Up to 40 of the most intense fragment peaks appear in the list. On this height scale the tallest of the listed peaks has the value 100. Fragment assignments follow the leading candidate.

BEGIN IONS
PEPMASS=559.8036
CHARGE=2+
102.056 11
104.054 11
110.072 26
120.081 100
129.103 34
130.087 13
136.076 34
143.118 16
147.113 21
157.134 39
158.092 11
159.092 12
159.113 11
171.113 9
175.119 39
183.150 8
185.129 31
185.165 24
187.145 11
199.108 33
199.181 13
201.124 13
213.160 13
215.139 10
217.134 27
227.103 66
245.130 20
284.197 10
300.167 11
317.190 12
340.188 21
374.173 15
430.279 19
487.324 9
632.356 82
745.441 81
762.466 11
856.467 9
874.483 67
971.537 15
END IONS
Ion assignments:
* 175.12 = y1 +R
* 430.28 = y4 +IAA
* 632.36 = y6 +AM
* 745.44 = y7 +L
* 874.48 = y8 +E
* 971.54 = y9 +P
* 245.13 = b2 +FP
* 374.17 = b3 +E
* 158.09 = y1-NH3
* 300.17 = y3-NH3
* 856.47 = y8-H2O
* 217.13 = a2
* 157.13 = internal-LA-CO
* 185.13 = internal-LA
* 199.11 = internal-PE-CO
* 227.10 = internal-PE
* 340.19 = internal-PEL
* 102.06 = imm. E
* 104.05 = imm. M
* 120.08 = imm. F
Proposed peptide: FPELAMIAAR
Est. probability: 0.99
PTMs: none
Molecular formula: C51H83N13O13S
Calculated mass: 1117.5954 Da
Backbone bonds with an ion: 6 of 9
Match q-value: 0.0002
Taxon: Neurospora crassa
Neutral mass: 1117.593 Da
Stretches of unproven order: A5-M6, I7-A9

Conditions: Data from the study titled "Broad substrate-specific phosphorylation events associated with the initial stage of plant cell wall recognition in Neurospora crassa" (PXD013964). The sample comes from Neurospora crassa. Sample conditions: strain: FGSC 2489; genotype: wild type; medium: Vogel's salts, pre-grown on 2% sucrose; treatment: cellobiose; dose: 0.5%; time: 2 minute. The peptides come from proteins digested with trypsin. The data come from Q Exactive.